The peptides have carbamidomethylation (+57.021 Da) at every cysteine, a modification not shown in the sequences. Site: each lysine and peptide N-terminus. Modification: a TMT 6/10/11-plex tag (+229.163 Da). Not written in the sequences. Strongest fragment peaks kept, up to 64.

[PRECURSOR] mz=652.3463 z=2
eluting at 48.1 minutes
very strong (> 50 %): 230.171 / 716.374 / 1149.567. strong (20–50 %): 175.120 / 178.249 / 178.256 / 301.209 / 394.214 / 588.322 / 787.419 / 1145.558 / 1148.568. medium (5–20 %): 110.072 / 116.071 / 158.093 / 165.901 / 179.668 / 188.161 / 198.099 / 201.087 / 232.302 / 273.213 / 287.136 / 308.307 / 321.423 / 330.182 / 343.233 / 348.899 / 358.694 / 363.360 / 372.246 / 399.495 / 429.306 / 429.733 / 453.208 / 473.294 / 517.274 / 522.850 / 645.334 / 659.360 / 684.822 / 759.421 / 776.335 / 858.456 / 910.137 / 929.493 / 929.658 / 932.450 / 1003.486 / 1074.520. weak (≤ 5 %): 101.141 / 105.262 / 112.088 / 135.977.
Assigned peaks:
mz,ion
175.120,y(1)
517.274,y(5)
645.334,y(7)
358.694,y(8)++
932.450,y(10)
1003.486,y(11)
301.209,b(1)
372.246,b(2)
473.294,b(3)
588.322,b(4)
659.360,b(5)
716.374,b(6)
787.419,b(7)
858.456,b(8)
929.493,b(9)
158.093,y(1)-NH3
287.136,y(2)-NH3
273.213,a(1)
759.421,a(7)
201.087,internal AQ[Deamidated]
112.088,imm(R-NH3)
230.171,whole tag
Match: AATDAGAAAAQ[Deamidated]R
Estimated probability: 0.99
Other candidates: none
Precursor mass error: +3.8 ppm
Matched intensity: 57%
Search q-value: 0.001
Measured neutral mass: 1302.678 Da
Residues the ladder does not order: A10-Q11

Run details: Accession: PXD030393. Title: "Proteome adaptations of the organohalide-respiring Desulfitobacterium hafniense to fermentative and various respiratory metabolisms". organism=Desulfitobacterium hafniense DCB-2. Recorded for this sample: strain: DCB-2; material: cells; extract: OFF-Gel peptide fraction; fraction: 01. Digestion: trypsin. Acquired on Orbitrap Fusion Lumos with HCD.